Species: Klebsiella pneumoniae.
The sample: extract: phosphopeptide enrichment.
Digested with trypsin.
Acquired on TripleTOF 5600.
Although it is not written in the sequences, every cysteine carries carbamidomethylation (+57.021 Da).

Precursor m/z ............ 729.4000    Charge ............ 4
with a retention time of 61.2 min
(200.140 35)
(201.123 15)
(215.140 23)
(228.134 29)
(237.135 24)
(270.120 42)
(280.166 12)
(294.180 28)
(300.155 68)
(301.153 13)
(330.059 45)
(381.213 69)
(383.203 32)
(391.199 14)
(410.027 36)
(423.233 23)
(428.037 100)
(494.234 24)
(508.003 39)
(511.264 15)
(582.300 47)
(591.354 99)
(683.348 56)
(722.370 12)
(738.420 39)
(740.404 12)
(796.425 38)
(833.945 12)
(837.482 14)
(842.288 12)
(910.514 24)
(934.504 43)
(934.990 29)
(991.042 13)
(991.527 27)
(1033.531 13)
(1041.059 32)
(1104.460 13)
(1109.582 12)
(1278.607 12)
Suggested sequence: IGELVSVHVIPRPHGDLEEVFPISFK
Probability: 0.90
Mods: none; Chemical formula: C136H212N34O37; Mass error: -1.5 ppm; Explained intensity: 34%; Bond coverage: 9 of 25; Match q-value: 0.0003; Measured neutral mass: 2913.571 Da
Fragment annotation: y2 at 294.18, y3 at 381.21, y5 at 591.35, y6 at 738.42, y7 at 837.48, y16²⁺ at 934.50, y17²⁺ at 991.04, b3 at 300.16, b17²⁺ at 910.51, internal VSVH at 423.23